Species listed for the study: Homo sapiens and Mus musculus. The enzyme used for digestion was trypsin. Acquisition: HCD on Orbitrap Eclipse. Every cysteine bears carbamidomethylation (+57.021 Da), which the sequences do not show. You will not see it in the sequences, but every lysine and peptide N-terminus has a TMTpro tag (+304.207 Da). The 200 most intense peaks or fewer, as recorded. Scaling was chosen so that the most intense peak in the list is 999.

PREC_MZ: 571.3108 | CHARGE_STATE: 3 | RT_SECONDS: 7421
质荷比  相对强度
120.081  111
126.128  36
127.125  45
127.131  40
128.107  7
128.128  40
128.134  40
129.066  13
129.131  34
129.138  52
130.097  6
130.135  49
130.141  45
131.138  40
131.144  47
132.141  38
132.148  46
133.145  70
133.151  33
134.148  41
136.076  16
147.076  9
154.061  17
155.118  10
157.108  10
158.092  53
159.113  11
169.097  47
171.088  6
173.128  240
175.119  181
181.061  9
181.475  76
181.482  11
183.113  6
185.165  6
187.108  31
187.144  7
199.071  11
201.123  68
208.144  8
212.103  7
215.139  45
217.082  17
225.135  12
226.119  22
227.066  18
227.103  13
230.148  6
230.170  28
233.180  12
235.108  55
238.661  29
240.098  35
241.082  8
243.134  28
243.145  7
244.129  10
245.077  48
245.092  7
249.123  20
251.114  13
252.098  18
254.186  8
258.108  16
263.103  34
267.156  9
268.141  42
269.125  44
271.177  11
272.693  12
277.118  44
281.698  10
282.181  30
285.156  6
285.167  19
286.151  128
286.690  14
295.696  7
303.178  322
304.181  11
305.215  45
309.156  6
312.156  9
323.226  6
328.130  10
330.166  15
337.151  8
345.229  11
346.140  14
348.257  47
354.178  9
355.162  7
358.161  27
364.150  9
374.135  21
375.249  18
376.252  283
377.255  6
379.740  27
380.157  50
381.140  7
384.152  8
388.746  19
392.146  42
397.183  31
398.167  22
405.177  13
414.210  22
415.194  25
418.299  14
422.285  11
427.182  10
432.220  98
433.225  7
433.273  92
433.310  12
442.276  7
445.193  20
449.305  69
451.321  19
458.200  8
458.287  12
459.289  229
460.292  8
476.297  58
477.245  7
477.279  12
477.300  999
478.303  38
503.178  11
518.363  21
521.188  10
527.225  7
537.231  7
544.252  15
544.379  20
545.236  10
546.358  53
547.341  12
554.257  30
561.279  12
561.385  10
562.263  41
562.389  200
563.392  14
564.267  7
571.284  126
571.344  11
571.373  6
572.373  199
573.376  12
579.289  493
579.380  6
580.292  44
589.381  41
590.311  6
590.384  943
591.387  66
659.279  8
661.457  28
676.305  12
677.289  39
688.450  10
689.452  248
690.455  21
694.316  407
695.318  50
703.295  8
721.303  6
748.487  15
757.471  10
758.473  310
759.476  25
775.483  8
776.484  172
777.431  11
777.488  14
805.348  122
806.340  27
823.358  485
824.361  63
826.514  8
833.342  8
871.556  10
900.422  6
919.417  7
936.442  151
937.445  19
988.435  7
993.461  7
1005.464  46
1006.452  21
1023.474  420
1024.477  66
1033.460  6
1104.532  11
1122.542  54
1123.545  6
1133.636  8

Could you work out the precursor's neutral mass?
With 1.00728 as the proton mass, (m/z − 1.00728) × 3 = 1710.911 Da.

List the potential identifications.
ATIVSLEDFEQR, probability 99%

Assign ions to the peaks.
175.119 (y1) | 303.178 (y2) | 432.220 (y3) | 579.289 (y4) | 694.316 (y5) | 823.358 (y6) | 936.442 (y7) | 1023.474 (y8) | 1122.542 (y9) | 376.252 (b1) | 477.300 (b2) | 590.384 (b3) | 689.452 (b4) | 776.484 (b5) | 1133.636 (b8) | 157.108 (y1-18) | 158.092 (y1-17) | 285.167 (y2-18) | 286.151 (y2-17) | 414.210 (y3-18) | 415.194 (y3-17) | 561.279 (y4-18) | 562.263 (y4-17) | 676.305 (y5-18) | 677.289 (y5-17) | 805.348 (y6-18) | 919.417 (y7-17) | 1005.464 (y8-18) | 1006.452 (y8-17) | 1104.532 (y9-18) | 459.289 (b2-18) | 758.473 (b5-18) | 871.556 (b6-18) | 348.257 (a1) | 449.305 (a2) | 562.389 (a3) | 661.457 (a4) | 748.487 (a5) | 159.113 (int. VS-28) | 169.097 (int. VS-18) | 173.128 (int. SL-28) | 183.113 (int. SL-18) | 187.108 (int. VS) | 187.144 (int. TI-28) | 201.123 (int. SL) | 215.139 (int. TI) | 217.082 (int. ED-28) | 227.066 (int. ED-18) | 235.108 (int. DF-28) | 240.098 (int. EQ-18) | 243.134 (int. LE) | 245.077 (int. ED) | 249.123 (int. FE-28) | 258.108 (int. EQ) | 263.103 (int. DF) | 277.118 (int. FE) | 312.156 (int. SLE-18) | 330.166 (int. SLE) | 358.161 (int. LED) | 374.135 (int. EDF-18) | 392.146 (int. EDF) | 405.177 (int. FEQ) | 445.193 (int. SLED) | 521.188 (int. EDFE) | 120.081 (immonium F) | 305.215 (tag ion) | 126.128 (reporter) | 127.125 (reporter) | 127.131 (reporter) | 128.128 (reporter) | 128.134 (reporter) | 129.131 (reporter) | 129.138 (reporter) | 130.135 (reporter) | 130.141 (reporter) | 131.138 (reporter) | 131.144 (reporter) | 132.141 (reporter) | 132.148 (reporter) | 133.145 (reporter) | 133.151 (reporter) | 134.148 (reporter) | 304.181 (y2 isotope) | 377.255 (b1 isotope) | 433.225 (y3 isotope) | 460.292 (b2-18 isotope) | 478.303 (b2 isotope) | 563.392 (a3 isotope) | 580.292 (y4 isotope) | 591.387 (b3 isotope) | 690.455 (b4 isotope) | 695.318 (y5 isotope) | 759.476 (b5-18 isotope) | 777.488 (b5 isotope) | 824.361 (y6 isotope) | 937.445 (y7 isotope) | 1024.477 (y8 isotope) | 1123.545 (y9 isotope)

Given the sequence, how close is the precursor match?
Theoretical m/z 571.3110; mass error -0.4 ppm.

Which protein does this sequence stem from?
Nuclear distribution protein nudE-like 1 (NDEL1, Q9GZM8, Homo sapiens), residues 131 to 142; it is shared, with other genes numbering 1.

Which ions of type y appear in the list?
y1, y2, y3, y4, y5, y6, y7, y8 and y9.

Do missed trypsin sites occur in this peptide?
No site was missed.